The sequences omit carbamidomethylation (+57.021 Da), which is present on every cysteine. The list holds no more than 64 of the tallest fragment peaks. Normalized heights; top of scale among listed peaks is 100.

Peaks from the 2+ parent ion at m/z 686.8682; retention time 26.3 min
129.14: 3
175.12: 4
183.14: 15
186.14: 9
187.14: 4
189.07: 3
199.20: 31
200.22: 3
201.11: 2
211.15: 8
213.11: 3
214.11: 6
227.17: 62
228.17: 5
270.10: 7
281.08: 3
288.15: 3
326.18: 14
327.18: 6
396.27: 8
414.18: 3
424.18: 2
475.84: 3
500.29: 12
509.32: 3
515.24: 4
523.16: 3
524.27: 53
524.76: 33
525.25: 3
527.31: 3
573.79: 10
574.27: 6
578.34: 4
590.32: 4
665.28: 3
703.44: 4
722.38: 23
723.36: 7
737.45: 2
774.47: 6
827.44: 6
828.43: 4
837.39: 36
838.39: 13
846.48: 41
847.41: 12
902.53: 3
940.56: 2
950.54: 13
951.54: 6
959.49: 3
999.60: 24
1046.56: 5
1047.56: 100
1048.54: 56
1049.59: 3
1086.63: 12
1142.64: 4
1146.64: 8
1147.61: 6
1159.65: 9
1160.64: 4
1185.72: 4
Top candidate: ILVPLDGSANSMR
ID confidence: confident
Calculated monoisotopic mass: 1371.7180 Da; Precursor error: +2.8 ppm; Source protein: UspA domain protein (Nmar_1659, A9A1P0); Protein positions: 7-19; Organism: Nitrosopumilus maritimus; Precursor neutral mass: 1371.722 Da; Residues whose order the peaks leave open: A9-M12
Explained peaks: 175.12 y1 | 578.34 y5 | 665.28 y6 | 722.38 y7 | 837.39 y8 | 950.54 y9 | 475.84 y9 2+ | 1047.56 y10 | 524.27 y10 2+ | 1146.64 y11 | 573.79 y11 2+ | 227.17 b2 | 326.18 b3 | 288.15 y2-H2O | 199.20 a2 | 723.36 y7 isotope | 838.39 y8 isotope | 951.54 y9 isotope | 1048.54 y10 isotope | 1147.61 y11 isotope

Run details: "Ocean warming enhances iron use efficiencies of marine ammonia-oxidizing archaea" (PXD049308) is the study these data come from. Organism(s): Nitrosopumilus maritimus SCM1. Experimental condition: strain: SCM1; material: whole cells; medium: trace metal clean medium with 1 mM ammonia. Proteolysis was carried out with trypsin. Data were collected on Orbitrap Fusion. Fragment tolerance: 0.5 m/z.